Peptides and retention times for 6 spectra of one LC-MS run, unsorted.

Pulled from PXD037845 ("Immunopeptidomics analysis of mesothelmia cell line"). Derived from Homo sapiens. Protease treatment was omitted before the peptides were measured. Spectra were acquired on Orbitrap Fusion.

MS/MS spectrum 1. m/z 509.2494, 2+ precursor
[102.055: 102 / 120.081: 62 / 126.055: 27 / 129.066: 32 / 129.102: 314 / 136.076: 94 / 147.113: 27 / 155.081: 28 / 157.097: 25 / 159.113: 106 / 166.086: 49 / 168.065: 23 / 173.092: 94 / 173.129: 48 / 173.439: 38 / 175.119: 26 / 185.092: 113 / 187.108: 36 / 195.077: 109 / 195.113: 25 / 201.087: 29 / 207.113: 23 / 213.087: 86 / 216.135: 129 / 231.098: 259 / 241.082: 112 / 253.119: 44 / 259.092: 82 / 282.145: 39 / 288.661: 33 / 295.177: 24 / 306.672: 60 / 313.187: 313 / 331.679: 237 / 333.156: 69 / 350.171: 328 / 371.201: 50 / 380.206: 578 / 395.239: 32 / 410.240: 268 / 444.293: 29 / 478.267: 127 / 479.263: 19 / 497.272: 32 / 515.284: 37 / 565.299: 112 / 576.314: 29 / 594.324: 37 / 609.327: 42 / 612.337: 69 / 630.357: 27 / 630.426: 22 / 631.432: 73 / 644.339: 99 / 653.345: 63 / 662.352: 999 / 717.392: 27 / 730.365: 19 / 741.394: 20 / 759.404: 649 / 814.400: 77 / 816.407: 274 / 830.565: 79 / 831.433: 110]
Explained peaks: 166.086: y1 +F; 253.119: y2 +S; 350.171: y3 +P; 478.267: y4 +K; 565.299: y5 +S; 662.352: y6 +P; 331.679: y6^2; 759.404: y7 +P; 380.206: y7^2; 259.092: b2 +EE; 644.339: y6-H2O; 741.394: y7-H2O; 371.201: y7-H2O^2; 241.082: b2-H2O; 102.055: a1; 231.098: a2; 157.097: internal-PS-CO; 185.092: internal-PS; 195.113: internal-PP; 216.135: internal-SK; 282.145: internal-PPS; 295.177: internal-PSK-H2O; 313.187: internal-PSK; 410.240: internal-PPSK; 497.272: internal-PSKPS; 594.324: internal-PPSKPS; 120.081: imm. F
Match: EEPPSKPSF - 99%
tR = 33.5 min

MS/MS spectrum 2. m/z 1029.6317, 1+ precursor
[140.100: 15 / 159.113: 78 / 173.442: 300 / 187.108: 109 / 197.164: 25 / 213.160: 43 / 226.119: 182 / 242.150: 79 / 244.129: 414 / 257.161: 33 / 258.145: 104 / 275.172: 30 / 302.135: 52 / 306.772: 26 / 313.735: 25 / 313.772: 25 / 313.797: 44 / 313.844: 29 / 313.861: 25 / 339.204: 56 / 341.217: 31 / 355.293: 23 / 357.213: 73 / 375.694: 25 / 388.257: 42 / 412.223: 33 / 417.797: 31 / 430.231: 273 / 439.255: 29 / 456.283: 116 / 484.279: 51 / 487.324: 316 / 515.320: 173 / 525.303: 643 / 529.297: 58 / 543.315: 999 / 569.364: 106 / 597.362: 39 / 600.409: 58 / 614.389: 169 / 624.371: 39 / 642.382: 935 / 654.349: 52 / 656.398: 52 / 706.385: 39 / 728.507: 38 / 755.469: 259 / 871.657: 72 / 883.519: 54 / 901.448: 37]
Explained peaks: 275.172: y2 +QK; 388.257: y3 +I; 487.324: y4 +V; 600.409: y5 +I; 728.507: y6 +K; 187.108: b2 +SV; 302.135: b3 +D; 430.231: b4 +K; 543.315: b5 +I; 642.382: b6 +V; 755.469: b7 +I; 883.519: b8 +Q; 257.161: y2-H2O; 412.223: b4-H2O; 525.303: b5-H2O; 624.371: b6-H2O; 159.113: a2; 515.320: a5; 614.389: a6; 213.160: internal-IV; 242.150: internal-IQ; 244.129: internal-DK; 341.217: internal-VIQ; 357.213: internal-DKI; 456.283: internal-VDKI
Match: SVDKIVIQK - 99%
tR = 28.5 min

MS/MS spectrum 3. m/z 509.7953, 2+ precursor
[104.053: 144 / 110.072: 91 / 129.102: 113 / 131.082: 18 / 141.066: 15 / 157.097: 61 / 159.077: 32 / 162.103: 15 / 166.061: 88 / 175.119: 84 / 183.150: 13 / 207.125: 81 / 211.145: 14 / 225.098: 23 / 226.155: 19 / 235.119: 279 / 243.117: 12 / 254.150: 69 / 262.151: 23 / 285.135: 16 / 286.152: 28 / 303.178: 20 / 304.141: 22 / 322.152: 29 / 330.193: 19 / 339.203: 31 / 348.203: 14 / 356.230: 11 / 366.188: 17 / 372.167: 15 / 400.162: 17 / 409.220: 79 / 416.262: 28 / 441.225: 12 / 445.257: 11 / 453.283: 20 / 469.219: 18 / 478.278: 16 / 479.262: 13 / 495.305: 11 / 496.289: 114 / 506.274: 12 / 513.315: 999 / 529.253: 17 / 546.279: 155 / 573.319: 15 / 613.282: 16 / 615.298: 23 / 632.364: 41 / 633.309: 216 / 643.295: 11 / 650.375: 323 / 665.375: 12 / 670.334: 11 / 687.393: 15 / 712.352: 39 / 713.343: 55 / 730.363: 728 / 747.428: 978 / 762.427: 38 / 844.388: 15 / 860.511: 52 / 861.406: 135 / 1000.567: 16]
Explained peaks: 175.119: y1 +R; 303.178: y2 +Q; 416.262: y3 +L; 513.315: y4 +P; 650.375: y5 +H; 747.428: y6 +P; 860.511: y7 +L; 159.077: b2 +GT; 506.274: b5 +LPH; 286.152: y2-NH3; 495.305: y4-H2O; 496.289: y4-NH3; 141.066: b2-H2O; 254.150: b3-H2O; 131.082: a2; 478.278: a5; 183.150: internal-LP-CO; 207.125: internal-PH-CO; 211.145: internal-LP; 235.119: internal-PH; 339.203: internal-PLQ; 348.203: internal-LPH; 445.257: internal-LPHP; 573.319: internal-PHPLQ; 110.072: imm. H
Match: GTLPHPLQR - 99%
Probable co-eluting peptide: GVMPSHFSR, 2+, precursor 509.25. Ions: 157.097: b2; 262.151: y2; 409.220: y3; 546.279: y4; 633.309: y5; 730.363: y6; 861.406: y7
tR = 28.6 min

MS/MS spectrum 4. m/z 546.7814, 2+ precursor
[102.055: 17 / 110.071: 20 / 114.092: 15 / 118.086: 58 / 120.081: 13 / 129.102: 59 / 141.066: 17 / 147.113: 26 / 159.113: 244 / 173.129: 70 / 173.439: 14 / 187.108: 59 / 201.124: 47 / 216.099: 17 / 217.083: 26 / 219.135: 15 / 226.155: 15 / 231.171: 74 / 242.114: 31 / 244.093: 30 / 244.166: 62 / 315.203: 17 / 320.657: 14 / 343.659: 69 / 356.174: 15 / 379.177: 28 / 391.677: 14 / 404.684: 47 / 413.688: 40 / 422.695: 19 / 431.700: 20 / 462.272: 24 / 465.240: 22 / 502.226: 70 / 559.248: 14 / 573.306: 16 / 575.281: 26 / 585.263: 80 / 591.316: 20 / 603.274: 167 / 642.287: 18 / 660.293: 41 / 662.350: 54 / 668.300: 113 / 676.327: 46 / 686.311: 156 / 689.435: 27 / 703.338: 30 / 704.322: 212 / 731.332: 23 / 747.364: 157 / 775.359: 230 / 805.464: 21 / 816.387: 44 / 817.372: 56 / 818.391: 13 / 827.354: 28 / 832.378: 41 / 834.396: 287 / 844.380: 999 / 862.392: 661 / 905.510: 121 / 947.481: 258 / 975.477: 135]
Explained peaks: 118.086: y1 +V; 231.171: y2 +L; 502.226: b4; 603.274: b5 +T; 704.322: b6 +T; 775.359: b7 +A; 862.392: b8 +S; 431.700: b8^2; 975.477: b9 +L; 585.263: b5-H2O; 686.311: b6-H2O; 343.659: b6-H2O^2; 379.177: b7-H2O^2; 844.380: b8-H2O; 422.695: b8-H2O^2; 575.281: a5; 676.327: a6; 747.364: a7; 834.396: a8; 947.481: a9; 173.129: internal-SL-CO; 201.124: internal-SL; 217.083: internal-ES; 102.055: imm. E
Match: RESETTASLV - 99%
Probable co-eluting peptide: SVTDVKFAPK, 2+, precursor 546.31. Ions: 147.113: y1; 187.108: b2; 244.166: y2; 315.203: y3; 462.272: y4; 689.435: y6; 905.510: y8
tR = 31.6 min

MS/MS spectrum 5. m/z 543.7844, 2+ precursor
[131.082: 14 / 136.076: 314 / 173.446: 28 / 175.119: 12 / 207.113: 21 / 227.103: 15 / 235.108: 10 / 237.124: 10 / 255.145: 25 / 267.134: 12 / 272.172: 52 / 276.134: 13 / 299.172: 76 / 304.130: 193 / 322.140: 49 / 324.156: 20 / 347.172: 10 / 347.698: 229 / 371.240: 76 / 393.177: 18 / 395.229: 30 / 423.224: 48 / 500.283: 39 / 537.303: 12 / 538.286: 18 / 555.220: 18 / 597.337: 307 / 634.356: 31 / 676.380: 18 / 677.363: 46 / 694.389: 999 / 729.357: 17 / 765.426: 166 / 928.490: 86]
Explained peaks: 175.119: y1 +R; 272.172: y2 +P; 371.240: y3 +V; 500.283: y4 +E; 597.337: y5 +P; 299.172: y5^2; 694.389: y6 +P; 347.698: y6^2; 765.426: y7 +A; 928.490: y8 +Y; 322.140: b3 +GTY; 393.177: b4 +A; 255.145: y2-NH3; 676.380: y6-H2O; 677.363: y6-NH3; 304.130: b3-H2O; 131.082: a2; 207.113: internal-YA-CO; 227.103: internal-PE; 235.108: internal-YA; 324.156: internal-PPE; 423.224: internal-PPEV; 136.076: imm. Y
Match: GTYAPPEVPR - 99%
tR = 37.0 min

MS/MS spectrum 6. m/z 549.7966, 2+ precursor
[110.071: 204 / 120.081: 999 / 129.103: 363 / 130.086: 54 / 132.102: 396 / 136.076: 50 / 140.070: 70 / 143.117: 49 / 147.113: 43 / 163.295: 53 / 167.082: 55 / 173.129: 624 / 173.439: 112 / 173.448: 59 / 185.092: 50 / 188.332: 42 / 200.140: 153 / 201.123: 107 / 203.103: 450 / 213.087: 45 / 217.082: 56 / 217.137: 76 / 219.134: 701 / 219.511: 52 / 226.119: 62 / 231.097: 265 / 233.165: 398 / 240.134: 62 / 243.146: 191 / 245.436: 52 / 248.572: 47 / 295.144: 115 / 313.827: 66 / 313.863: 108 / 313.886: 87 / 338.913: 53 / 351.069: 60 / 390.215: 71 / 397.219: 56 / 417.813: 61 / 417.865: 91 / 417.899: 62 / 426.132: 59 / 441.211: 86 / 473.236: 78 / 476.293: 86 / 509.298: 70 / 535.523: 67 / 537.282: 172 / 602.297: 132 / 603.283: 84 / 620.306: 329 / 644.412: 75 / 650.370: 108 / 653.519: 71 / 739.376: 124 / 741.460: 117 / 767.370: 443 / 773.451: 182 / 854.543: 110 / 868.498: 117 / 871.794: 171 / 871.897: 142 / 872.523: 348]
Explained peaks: 132.102: y1 +I; 219.134: y2 +S; 868.498: y7; 231.097: b2 +TE; 473.236: b4 +NK; 620.306: b5 +F; 767.370: b6 +F; 201.123: y2-H2O; 213.087: b2-H2O; 602.297: b5-H2O; 603.283: b5-NH3; 203.103: a2; 739.376: a6; 243.146: internal-NK; 295.144: internal-FF; 390.215: internal-NKF; 537.282: internal-NKFF; 120.081: imm. F
Match: TENKFFISI - 99%
tR = 95.0 min